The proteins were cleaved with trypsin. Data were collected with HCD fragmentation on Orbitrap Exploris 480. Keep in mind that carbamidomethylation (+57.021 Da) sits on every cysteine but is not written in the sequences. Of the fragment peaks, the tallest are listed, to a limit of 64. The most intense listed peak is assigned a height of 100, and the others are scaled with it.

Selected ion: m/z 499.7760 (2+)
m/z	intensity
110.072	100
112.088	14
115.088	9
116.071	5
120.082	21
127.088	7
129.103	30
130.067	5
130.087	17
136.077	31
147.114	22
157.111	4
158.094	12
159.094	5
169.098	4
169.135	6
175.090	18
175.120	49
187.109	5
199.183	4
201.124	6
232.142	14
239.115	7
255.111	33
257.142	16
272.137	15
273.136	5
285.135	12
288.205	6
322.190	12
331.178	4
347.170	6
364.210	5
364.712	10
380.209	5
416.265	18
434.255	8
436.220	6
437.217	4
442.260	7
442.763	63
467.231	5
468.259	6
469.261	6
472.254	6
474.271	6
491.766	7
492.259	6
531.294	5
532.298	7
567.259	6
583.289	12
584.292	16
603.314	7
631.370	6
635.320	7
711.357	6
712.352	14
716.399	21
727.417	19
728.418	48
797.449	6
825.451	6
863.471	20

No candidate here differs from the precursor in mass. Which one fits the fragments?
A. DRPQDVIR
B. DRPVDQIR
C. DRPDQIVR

Candidate B: DRPVDQIR.

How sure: 0.99
Labelled peaks: 175.12 y1+, 288.21 y2+, 416.27 y3+, 531.29 y4+, 727.42 y6+, 364.21 y6++, 442.26 y7++, 272.14 b2+, 468.26 b4+, 583.29 b5+, 711.36 b6+, 157.11 y1-H2O+, 158.09 y1-NH3+, 257.14 y4-H2O++, 255.11 b2-NH3+, 347.17 b6-H2O++, 112.09 immonium R-NH3